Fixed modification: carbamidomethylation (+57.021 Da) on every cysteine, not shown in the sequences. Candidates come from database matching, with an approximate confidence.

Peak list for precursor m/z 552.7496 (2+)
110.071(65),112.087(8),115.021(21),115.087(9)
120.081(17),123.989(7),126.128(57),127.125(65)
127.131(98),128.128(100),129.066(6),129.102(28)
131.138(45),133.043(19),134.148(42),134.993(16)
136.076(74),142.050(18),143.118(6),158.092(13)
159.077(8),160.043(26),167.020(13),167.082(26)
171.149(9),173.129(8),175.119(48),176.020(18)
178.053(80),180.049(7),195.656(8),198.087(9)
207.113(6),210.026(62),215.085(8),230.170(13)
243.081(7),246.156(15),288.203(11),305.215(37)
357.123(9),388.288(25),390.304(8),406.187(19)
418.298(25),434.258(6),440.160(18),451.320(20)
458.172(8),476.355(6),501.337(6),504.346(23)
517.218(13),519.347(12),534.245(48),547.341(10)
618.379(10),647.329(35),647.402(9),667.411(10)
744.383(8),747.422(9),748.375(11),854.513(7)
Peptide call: [Gln->pyro-Glu]-QMNTLQCAR - 0.99
Modified residues: cyclisation to pyroglutamate on the N-terminus
Elemental formula: C43H73N15O15S2
Calculated monoisotopic mass: 1103.4852 Da
Mass error: -0.5 ppm
Intensity explained: 19%
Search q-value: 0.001
Taxon: Mus musculus
Precursor neutral mass: 1103.485 Da
Peak annotations:
110.071(65) [unassigned],112.087(8) [immonium R-NH3],115.021(21) [unassigned],115.087(9) [unassigned]
120.081(17) [unassigned],123.989(7) [unassigned],126.128(57) [unassigned],127.125(65) [unassigned]
127.131(98) [unassigned],128.128(100) [unassigned],129.066(6) [unassigned],129.102(28) [unassigned]
131.138(45) [unassigned],133.043(19) [immonium C(cam)],134.148(42) [unassigned],134.993(16) [unassigned]
136.076(74) [unassigned],142.050(18) [unassigned],143.118(6) [unassigned],158.092(13) [y1-NH3]
159.077(8) [unassigned],160.043(26) [unassigned],167.020(13) [unassigned],167.082(26) [unassigned]
171.149(9) [unassigned],173.129(8) [unassigned],175.119(48) [y1],176.020(18) [unassigned]
178.053(80) [unassigned],180.049(7) [unassigned],195.656(8) [unassigned],198.087(9) [unassigned]
207.113(6) [unassigned],210.026(62) [unassigned],215.085(8) [a2],230.170(13) [unassigned]
243.081(7) [b2],246.156(15) [y2],288.203(11) [unassigned],305.215(37) [unassigned]
357.123(9) [b3],388.288(25) [unassigned],390.304(8) [unassigned],406.187(19) [y3]
418.298(25) [unassigned],434.258(6) [unassigned],440.160(18) [b4-H2O],451.320(20) [unassigned]
458.172(8) [b4],476.355(6) [unassigned],501.337(6) [unassigned],504.346(23) [unassigned]
517.218(13) [y4-NH3],519.347(12) [unassigned],534.245(48) [y4],547.341(10) [unassigned]
618.379(10) [unassigned],647.329(35) [y5],647.402(9) [unassigned],667.411(10) [unassigned]
744.383(8) [unassigned],747.422(9) [unassigned],748.375(11) [y6],854.513(7) [unassigned]

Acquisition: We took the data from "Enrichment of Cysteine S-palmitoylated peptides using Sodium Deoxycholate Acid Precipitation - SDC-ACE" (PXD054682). Organisms in this study: Acyrthosiphon pisum and Mus musculus. Protein digestion was performed with trypsin. Fragmentation: HCD.